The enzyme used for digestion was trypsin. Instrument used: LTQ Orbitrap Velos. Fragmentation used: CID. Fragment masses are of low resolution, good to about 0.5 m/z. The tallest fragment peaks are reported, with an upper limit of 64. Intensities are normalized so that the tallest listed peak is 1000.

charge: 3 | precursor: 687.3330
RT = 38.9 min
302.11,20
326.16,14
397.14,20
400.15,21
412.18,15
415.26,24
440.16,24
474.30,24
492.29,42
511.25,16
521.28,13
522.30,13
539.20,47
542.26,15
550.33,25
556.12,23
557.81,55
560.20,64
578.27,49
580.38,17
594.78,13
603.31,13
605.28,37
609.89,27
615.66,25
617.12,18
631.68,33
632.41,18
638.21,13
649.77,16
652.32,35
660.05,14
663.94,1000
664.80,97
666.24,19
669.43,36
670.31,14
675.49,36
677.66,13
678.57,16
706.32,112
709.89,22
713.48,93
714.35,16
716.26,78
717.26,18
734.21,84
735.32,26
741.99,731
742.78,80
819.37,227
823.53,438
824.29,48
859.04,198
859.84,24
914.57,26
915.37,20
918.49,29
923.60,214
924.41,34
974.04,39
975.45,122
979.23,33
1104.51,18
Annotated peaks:
y(12)++	557.81
y(14)++	663.94
y(15)++	713.48
y(16)++	741.99
y(17)++	823.53
y(18)++	859.04
y(19)++	923.60
y(20)++	974.04
b(4)	415.26
b(5)	578.27
b(7)	734.21
b(5)-H2O	560.20
b(15)-H2O++	709.89
a(5)	550.33
a(7)	706.32
a(9)	918.49
b(7) isotope	735.32
ID: LTEAYGVPDAGAGSM[Oxidation]HAALGR
Reliability: 0.99
PTMs: oxidation on M15 | Error: -1.0 ppm | Explained intensity: 67% | Bonds covered: 8 of 20 | Measured neutral mass: 2058.977 Da | Residues the ladder does not order: P8-D9, A10-R21